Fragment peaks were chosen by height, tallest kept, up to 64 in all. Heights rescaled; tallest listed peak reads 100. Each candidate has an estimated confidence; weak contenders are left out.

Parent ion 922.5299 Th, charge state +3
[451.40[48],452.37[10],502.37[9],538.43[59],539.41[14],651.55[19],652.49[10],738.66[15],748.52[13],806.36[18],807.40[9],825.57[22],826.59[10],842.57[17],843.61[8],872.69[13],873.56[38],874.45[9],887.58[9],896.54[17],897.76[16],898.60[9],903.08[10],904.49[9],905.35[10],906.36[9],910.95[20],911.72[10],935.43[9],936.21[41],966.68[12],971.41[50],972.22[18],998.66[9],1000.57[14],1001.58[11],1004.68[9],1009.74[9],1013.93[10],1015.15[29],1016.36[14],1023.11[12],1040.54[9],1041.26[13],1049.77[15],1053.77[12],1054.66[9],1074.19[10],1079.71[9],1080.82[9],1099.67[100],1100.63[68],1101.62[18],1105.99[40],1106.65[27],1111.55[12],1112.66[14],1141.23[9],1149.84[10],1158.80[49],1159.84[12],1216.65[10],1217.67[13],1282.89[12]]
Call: [+304.2071]-GSYQFLVPIATFQIASSLSK[+304.2071]
Confidence in the match: 0.99
Chemical formula: C117[13C]14H207N25[15N]4O35 | Theoretical neutral mass: 2764.5660 Da | Explained intensity: 45% | Protein match: Reduced folate transporter (SLC19A1, P41440) | Location: 374-393 | Protein's organism: Homo sapiens | Measured neutral mass: 2764.568 Da | Stretches of unproven order: G1-Q4, P8-Q13
Interpreted peaks: 451.40 -> y1 | 452.37 -> y1 13C | 538.43 -> y2 | 539.41 -> y2 13C | 651.55 -> y3 | 652.49 -> y3 13C | 738.66 -> y4 | 825.57 -> y5 | 826.59 -> y5 13C | 887.58 -> b5 | 896.54 -> y6 | 971.41 -> b15++ | 1000.57 -> b6 | 1001.58 -> b6 13C | 1009.74 -> y7 | 1013.93 -> y16++ | 1099.67 -> b7 | 1100.63 -> b7 13C | 1105.99 -> b18-H2O++

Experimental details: The biological source of the sample is Homo sapiens. Sample conditions: strain: HEK293T; material: cultured cells; extract: AHA-labelled newly synthesized proteins, streptavidin enrichment. Proteolysis was carried out with trypsin. Acquired on Orbitrap Fusion Lumos with CID. Expect fragment mass errors of up to 0.5 m/z.